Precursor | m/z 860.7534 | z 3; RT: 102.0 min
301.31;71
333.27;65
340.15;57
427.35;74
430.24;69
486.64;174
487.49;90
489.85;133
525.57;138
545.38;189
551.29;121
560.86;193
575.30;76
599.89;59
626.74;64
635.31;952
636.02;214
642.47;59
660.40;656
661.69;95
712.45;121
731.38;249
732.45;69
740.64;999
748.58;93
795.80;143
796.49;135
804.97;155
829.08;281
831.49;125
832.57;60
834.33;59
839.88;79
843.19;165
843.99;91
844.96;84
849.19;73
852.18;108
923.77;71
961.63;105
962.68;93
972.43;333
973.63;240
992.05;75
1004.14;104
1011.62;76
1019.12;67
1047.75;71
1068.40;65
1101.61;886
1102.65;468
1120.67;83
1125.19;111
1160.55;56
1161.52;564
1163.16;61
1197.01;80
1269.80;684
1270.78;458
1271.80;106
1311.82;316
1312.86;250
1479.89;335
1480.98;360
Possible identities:
1. (+229.16)-AEDDAQIEPLPAEEMHEIASR (99%)
Modifications: a TMT 6/10/11-plex tag on the N-terminus; Elemental formula: C106[13C]4H175N28[15N]O40S; Theoretical neutral mass: 2579.2376 Da; Precursor error: +0.3 ppm; Explained intensity: 58%; Cleavages seen: 11 of 20; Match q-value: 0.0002; Precursor neutral mass: 2579.238 Da
Marked peaks: y3 = 333.27, y5 = 575.30, y6 = 712.45, y11 = 1269.80, y11^2 = 635.31, b1 = 301.31, b2 = 430.24, b3 = 545.38, b4 = 660.40, b5 = 731.38, b9^2 = 599.89, b10 = 1311.82, b17^2 = 1068.40, b4-H2O = 642.47, a6 = 831.49, y9^2 or b8^2 = 551.29, y13^2 or b12^2 = 740.64, y14^2 or b13^2 = 804.97, y8 or b7 = 972.43, y9 or b8 = 1101.61, y13 or b12 = 1479.89, b5 iso1 = 732.45, y11 iso1 = 1270.78, b10 iso1 = 1312.86

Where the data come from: Derived from Paratrimastix pyriformis. Experimental condition: material: cells; tmt channels: differential centrifugation subcellular fractions (LOPIT). Protease: trypsin. The peptide ions were fragmented by CID; the mass spectrometer was Orbitrap Fusion. Low-resolution MS/MS; allow 0.5 m/z on fragment masses.